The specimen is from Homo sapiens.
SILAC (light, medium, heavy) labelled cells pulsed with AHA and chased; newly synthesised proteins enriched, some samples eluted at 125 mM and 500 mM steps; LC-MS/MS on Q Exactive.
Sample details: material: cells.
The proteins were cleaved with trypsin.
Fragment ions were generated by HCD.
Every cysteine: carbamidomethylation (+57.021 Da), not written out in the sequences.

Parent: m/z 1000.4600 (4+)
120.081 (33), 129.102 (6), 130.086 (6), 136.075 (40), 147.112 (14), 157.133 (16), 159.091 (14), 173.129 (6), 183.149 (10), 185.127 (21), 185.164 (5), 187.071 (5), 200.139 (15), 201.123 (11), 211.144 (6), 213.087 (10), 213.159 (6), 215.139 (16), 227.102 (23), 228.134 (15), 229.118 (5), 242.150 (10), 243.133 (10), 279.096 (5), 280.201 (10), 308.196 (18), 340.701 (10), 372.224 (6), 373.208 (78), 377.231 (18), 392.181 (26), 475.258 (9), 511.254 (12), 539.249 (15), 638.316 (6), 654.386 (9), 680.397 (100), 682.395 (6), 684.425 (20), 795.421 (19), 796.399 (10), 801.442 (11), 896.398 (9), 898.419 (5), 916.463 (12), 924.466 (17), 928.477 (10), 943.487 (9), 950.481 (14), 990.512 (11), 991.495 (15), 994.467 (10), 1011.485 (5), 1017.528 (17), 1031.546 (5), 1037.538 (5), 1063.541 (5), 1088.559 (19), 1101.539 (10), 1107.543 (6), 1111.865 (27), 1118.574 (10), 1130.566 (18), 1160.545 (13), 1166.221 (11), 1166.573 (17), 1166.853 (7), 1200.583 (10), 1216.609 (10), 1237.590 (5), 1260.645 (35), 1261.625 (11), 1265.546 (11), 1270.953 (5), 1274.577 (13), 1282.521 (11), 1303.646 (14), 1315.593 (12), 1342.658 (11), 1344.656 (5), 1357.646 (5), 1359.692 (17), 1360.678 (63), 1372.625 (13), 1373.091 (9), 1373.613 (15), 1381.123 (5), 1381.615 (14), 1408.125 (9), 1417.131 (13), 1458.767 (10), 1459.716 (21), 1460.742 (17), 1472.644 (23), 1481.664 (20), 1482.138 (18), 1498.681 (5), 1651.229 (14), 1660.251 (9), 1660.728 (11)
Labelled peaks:
147.112: y1
373.208: y3
680.397: y6
340.701: y6(2+)
795.421: y7
924.466: y8
1037.538: y9
1166.573: y10
228.134: b2
1130.566: b9
1342.658: b11
1274.577: b21(2+)
1381.615: b23(2+)
1417.131: b24(2+)
1481.664: b25(2+)
1660.251: b28(2+)
129.102: y1-H2O
130.086: y1-NH3
994.467: y18-NH3(2+)
950.481: b8-NH3
475.258: b8-H2O(2+)
896.398: b15-NH3(2+)
1265.546: b21-H2O(2+)
1315.593: b22-NH3(2+)
1372.625: b23-H2O(2+)
1373.091: b23-NH3(2+)
1408.125: b24-H2O(2+)
1472.644: b25-H2O(2+)
1651.229: b28-H2O(2+)
200.139: a2
183.149: int(PI-CO)
185.164: int(VL-CO)
187.071: int(DA)
211.144: int(PI)
213.087: int(PD)
213.159: int(VL)
215.139: int(EI-CO)
227.102: int(PE)
243.133: int(EI)
279.096: int(YD)
308.196: int(PPI)
120.081: F immonium
136.075: Y immonium
159.091: W immonium
Interpretation: QVLVHWGFYPDSYDTWVHSN[Deamidated]DVDAEIEDPPIPEK (prob. 75%) / Q[Deamidated]VLVHWGFYPDSYDTWVHSNDVDAEIEDPPIPEK (prob. 10%)
Source protein: SWI/SNF complex subunit SMARCC1 (SMARCC1, Q92922)
Organism: Homo sapiens
Precursor neutral mass: 3997.811 Da